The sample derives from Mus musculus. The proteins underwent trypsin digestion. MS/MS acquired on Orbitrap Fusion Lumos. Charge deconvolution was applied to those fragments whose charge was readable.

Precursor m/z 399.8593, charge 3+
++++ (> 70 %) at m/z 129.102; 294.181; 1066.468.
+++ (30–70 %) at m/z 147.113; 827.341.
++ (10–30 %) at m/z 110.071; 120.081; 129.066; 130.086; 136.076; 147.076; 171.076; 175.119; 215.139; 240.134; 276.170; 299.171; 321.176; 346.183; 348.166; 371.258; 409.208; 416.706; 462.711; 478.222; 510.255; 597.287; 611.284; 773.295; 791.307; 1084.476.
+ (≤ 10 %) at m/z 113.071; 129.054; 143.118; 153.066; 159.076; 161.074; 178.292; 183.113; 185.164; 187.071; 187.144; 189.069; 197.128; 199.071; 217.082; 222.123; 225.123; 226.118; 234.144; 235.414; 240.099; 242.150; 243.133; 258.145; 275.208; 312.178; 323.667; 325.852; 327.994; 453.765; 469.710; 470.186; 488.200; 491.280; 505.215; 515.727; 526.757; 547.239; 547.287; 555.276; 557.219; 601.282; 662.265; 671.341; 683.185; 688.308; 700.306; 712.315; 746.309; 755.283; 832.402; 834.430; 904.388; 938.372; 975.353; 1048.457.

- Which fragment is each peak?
  imm(F) at 120.08, y1-H2O at 129.10, y1-NH3 at 130.09, y1 at 147.11, TD-H2O internal at 199.07, a2 at 215.14, TD internal at 217.08, b2-H2O at 225.12, EK-H2O internal at 240.13, b2 at 243.13, EK internal at 258.15, y2-H2O at 276.17, y2 at 294.18, y3 at 409.21, y8-NH3++ at 469.71, y8++ at 478.22, EKDD internal at 488.20, y4 at 510.26, y5 at 597.29, b5 at 601.28, b6 at 688.31, y6 at 712.32, y7 at 827.34, b8 at 904.39, y9-H2O at 1066.47, y9 at 1084.48

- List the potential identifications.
  1. LEKDDSTDFK (confidence 0.99)

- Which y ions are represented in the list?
  y1, y2, y3, y4, y5, y6, y7, y8 and y9.